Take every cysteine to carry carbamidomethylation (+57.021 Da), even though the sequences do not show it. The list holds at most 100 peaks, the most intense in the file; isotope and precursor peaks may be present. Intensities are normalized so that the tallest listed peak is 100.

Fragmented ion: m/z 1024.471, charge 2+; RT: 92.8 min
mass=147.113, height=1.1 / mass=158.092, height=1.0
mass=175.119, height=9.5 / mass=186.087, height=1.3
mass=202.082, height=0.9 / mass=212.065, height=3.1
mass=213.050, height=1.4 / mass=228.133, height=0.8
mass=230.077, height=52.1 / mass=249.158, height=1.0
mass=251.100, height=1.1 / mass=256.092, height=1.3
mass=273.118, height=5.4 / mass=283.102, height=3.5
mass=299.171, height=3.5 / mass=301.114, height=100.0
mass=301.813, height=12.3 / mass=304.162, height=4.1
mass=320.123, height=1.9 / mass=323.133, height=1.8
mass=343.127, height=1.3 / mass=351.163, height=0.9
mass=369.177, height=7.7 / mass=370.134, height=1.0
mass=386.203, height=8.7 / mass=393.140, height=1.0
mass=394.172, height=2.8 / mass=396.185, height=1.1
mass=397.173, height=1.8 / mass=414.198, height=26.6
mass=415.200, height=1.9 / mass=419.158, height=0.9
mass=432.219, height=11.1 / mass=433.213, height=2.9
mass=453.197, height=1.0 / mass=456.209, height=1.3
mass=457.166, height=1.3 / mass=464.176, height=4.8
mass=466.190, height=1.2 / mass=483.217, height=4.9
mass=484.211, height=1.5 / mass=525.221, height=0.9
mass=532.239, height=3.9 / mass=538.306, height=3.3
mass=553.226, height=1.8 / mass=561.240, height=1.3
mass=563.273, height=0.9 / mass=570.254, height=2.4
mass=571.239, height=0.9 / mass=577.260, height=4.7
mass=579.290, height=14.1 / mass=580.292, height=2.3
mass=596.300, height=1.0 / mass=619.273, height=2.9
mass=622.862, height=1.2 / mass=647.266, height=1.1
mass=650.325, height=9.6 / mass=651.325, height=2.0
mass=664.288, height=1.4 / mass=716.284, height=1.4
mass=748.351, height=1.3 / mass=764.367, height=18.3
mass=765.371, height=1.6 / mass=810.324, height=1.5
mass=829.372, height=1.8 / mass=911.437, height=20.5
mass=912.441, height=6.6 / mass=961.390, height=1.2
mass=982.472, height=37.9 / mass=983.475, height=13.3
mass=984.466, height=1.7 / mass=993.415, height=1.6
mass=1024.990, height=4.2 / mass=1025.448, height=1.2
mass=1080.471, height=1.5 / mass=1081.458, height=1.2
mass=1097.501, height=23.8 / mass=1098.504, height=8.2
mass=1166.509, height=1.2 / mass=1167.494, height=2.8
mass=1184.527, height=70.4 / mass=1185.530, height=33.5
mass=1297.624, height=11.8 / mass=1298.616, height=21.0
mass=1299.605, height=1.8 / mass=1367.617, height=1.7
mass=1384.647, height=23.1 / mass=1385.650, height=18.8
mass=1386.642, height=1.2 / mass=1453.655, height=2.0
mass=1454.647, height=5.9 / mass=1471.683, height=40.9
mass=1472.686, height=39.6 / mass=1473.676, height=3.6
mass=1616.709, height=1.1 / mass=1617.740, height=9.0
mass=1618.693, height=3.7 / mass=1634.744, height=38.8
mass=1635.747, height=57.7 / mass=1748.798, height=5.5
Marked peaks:
y1-NH3+ 158.092
y1+ 175.119
internal NA 186.087
a2+ 202.082
b2-H2O+ 212.065
b2-NH3+ 213.050
b2+ 230.077
internal YS 251.100
a3+ 273.118
b3-H2O+ 283.102
internal NAI 299.171
b3+ 301.114
y2+ 304.162
a4+ 386.203
b4-H2O+ 396.185
b4-NH3+ 397.173
b4+ 414.198
b4+ iso1 415.200
y3+ 432.219
b5+ 577.260
y4+ 579.290
y4+ iso1 580.292
b6-NH3+ 647.266
y5+ 650.325
y5+ iso1 651.325
b6+ 664.288
y6+ 764.367
y6+ iso1 765.371
y7+ 911.437
y7+ iso1 912.441
y8+ 982.472
y8+ iso1 983.475
y9-NH3+ 1080.471
y9+ 1097.501
y9+ iso1 1098.504
y10-NH3+ 1167.494
y10+ 1184.527
y10+ iso1 1185.530
y11+ 1297.624
y12-NH3+ 1367.617
y12+ 1384.647
y12+ iso1 1385.650
y12+ iso2 1386.642
y13-NH3+ 1454.647
y13+ 1471.683
y13+ iso1 1472.686
b15+ 1616.709
y14+ 1634.744
y14+ iso1 1635.747
Candidate: DNAIYSSLSDAFNAFQER [99%]
PTMs: none
Formula: C89H130N24O32
Share of listed intensity explained: 84%
Bond coverage: 16 of 17
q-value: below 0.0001
Order not shown by the fragments: D1-N2

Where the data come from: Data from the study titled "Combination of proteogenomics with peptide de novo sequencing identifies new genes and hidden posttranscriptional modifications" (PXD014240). Sample source (organism): Sordaria macrospora. Protease for the digest: trypsin.